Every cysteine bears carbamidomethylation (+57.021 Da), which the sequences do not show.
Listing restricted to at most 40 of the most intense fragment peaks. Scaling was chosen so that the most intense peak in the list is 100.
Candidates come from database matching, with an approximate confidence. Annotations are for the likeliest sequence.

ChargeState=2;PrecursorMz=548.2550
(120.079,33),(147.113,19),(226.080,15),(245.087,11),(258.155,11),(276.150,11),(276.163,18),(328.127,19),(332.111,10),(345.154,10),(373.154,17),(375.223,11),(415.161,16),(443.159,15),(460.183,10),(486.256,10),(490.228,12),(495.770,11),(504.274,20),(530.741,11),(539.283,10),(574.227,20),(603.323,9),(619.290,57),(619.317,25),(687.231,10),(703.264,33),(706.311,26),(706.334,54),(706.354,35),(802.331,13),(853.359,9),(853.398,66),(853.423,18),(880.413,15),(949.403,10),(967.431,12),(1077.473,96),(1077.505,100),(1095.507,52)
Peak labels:
147.113: y1 +K
276.150: y2 +E
375.223: y3 +V
504.274: y4 +E
619.290: y5 +D
706.334: y6 +S
853.398: y7 +F
967.431: y8 +N
949.403: b8
486.256: y4-H2O
345.154: y6-NH3++
226.080: b2-NH3
373.154: b3-NH3
460.183: b4-NH3
574.227: b5-H2O
703.264: b6-H2O
802.331: b7-H2O
332.111: SDE internal
120.079: imm(F)
Putative IDs:
1. QNFSDEVEK - 99%
Calculated monoisotopic mass: 1094.4880 Da
Intensity explained: 45%
Cleavages seen: 8 of 8
From protein: Ferritin (A0A0K0E9B9)
Order taken from the database: none

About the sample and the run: The sample derives from Strongyloides stercoralis. The sample: material: infective third-stage larvae (iL3); time: 3 days agar plate culture; extract: RapiGest SF in TEAB lysate, tryptic digest. Protein digestion was performed with trypsin. Measurements were performed with TripleTOF 5600 as the instrument.